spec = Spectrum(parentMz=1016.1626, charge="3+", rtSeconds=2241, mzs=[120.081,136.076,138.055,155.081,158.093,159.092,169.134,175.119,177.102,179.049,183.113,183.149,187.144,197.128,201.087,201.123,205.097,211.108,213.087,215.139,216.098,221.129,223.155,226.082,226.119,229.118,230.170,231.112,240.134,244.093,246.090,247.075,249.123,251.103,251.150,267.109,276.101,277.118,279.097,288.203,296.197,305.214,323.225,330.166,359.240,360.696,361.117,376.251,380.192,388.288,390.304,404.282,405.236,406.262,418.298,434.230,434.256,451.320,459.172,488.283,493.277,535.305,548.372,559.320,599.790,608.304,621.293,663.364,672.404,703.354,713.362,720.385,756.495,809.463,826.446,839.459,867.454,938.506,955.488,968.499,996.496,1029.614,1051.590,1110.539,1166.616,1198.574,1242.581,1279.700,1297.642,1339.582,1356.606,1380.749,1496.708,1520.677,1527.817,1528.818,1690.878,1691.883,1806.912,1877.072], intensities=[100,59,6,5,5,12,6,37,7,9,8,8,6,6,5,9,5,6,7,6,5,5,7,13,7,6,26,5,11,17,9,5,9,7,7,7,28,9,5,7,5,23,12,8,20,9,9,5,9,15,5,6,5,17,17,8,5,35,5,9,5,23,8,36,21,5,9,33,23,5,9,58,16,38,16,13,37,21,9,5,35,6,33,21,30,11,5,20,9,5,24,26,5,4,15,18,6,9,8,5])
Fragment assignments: 175.119 y1 +R, 288.203 y2 +L, 359.240 y3 +A, 488.283 y4 +E, 559.320 y5 +A, 672.404 y6 +I, 809.463 y7 +H, 405.236 y7++, 938.506 y8 +E, 1051.590 y9 +L, 1166.616 y10 +D, 1279.700 y11 +L, 1380.749 y12 +T, 1527.817 y13 +F, 1690.878 y14 +Y, 406.262 b1 +[TMTpro]-T, 535.305 b2 +E, 663.364 b3 +Q, 720.385 b4 +G, 867.454 b5 +F, 996.496 b6 +E, 1110.539 b7 +N, 1356.606 b9 +MD, 158.093 y1-NH3, 703.354 b4-NH3, 1339.582 b9-NH3, 839.459 a5, 968.499 a6, 177.102 int. GF-CO, 187.144 int. TL-CO, 197.128 int. TL-H2O, 201.087 int. AE, 201.123 int. LD-CO, 205.097 int. GF, 215.139 int. TL, 216.098 int. EN-CO, 221.129 int. FT-CO, 223.155 int. HI-CO, 226.082 int. EN-H2O, 229.118 int. LD, 231.112 int. FT-H2O, 244.093 int. EN, 246.090 int. NM, 247.075 int. MD, 249.123 int. FT, 251.103 int. DY-CO, 251.150 int. HI, 267.109 int. EH, 277.118 int. FE, 279.097 int. DY, 330.166 int. TLD, 361.117 int. NMD, 380.192 int. LEH, 493.277 int. LEHI, 120.081 Imm-F, 136.076 Imm-Y, 305.214 cleaved tag, 1528.818 y13 M+1, 1691.883 y14 M+1
Possible peptides: {"[TMTpro]-TEQGFENMDYFTLDLEHIAEALR": "99%"}
Calculated mass: 3045.4714 Da
Bond coverage: 21 of 22
From protein: E3 ubiquitin-protein ligase TRIM63 (Trim63, Q38HM4)
Position in protein: 298-320
Protein's organism: Mus musculus
Measured neutral mass: 3045.466 Da

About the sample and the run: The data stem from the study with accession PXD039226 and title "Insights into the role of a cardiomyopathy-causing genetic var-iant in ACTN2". Organism: Mus musculus. Cleaved with trypsin. Run on Q Exactive HF.